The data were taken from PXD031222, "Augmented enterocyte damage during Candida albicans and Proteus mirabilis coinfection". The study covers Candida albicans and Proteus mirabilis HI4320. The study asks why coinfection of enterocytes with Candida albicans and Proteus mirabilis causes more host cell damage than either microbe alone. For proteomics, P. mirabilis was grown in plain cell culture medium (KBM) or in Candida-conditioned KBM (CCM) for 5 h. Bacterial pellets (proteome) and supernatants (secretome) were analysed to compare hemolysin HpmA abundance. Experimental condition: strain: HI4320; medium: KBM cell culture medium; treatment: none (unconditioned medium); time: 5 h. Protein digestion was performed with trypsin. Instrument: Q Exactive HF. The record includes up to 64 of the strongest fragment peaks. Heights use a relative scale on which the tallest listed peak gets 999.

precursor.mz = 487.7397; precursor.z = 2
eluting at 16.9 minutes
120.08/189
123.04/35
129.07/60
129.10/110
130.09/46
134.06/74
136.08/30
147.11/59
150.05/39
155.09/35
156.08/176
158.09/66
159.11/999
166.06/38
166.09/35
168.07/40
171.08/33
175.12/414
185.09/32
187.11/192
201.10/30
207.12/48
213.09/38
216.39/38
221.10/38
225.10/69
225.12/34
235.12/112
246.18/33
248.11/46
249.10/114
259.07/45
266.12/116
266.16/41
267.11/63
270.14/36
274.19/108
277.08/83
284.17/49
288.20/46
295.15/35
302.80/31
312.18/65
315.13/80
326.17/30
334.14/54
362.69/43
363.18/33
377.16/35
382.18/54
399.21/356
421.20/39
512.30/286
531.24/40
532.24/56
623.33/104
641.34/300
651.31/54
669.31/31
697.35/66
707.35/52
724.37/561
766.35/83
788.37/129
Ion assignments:
158.09 → y1-NH3
159.11 → a2
175.12 → y1
187.11 → b2
225.10 → int(SH)
259.07 → int(M[Oxidation]E-H2O)
270.14 → b3-CH4SO
277.08 → int(M[Oxidation]E)
295.15 → y2-NH3
312.18 → y2
334.14 → b3
382.18 → y3-NH3
399.21 → y3
512.30 → y4
623.33 → y5-H2O
641.34 → y5
724.37 → y6-CH4SO
788.37 → y6
Proposed peptide: SVM[Oxidation]EISHR
Confidence: 99%
Other possibilities: none in contention
Elemental formula: C39H67N13O14S; Calculated mass: 973.4651 Da; Error: -0.3 ppm; Share of listed intensity explained: 59%; Cleavages seen: 6 of 7; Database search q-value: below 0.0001; Protein: Phosphoserine aminotransferase (serC, B4ET24); Protein's organism: Proteus mirabilis; Precursor neutral mass: 973.465 Da